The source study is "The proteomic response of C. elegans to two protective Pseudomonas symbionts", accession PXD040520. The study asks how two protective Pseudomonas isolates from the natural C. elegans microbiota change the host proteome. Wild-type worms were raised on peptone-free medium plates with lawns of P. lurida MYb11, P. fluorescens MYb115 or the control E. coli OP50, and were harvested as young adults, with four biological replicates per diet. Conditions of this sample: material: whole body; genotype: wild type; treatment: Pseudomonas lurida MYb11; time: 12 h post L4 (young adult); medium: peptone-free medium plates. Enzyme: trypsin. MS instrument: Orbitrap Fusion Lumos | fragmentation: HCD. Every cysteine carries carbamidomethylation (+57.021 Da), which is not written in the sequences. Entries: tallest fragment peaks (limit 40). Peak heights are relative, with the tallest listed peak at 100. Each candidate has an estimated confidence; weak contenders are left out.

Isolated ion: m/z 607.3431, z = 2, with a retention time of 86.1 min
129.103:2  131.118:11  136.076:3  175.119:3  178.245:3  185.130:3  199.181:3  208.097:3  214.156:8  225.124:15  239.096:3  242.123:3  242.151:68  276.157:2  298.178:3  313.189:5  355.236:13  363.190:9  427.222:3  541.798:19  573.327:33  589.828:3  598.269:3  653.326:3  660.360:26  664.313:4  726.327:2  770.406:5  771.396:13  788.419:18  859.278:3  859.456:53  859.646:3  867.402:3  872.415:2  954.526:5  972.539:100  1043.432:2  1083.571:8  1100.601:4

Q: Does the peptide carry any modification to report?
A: No, none.

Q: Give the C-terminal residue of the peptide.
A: That is lysine (K).

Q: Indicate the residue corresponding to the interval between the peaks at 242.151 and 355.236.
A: gap=113.085; residue=leucine or isoleucine (L/I); residue mass=113.084

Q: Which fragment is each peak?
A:
129.103 y(1)-H2O
185.130 int. LA
214.156 a(2)
225.124 b(2)-NH3
242.151 b(2)
276.157 y(2)
298.178 int. SPL
313.189 int. QLA
355.236 b(3)
363.190 y(3)
427.222 int. PLSE
541.798 y(10)-H2O++
573.327 y(5)
660.360 y(6)
770.406 y(7)-H2O
771.396 y(7)-NH3
788.419 y(7)
859.456 y(8)
954.526 y(9)-H2O
972.539 y(9)
1083.571 y(10)-NH3
1100.601 y(10)

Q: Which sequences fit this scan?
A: IQLAQSPLSEK
Confidence: 99%
Close rivals: none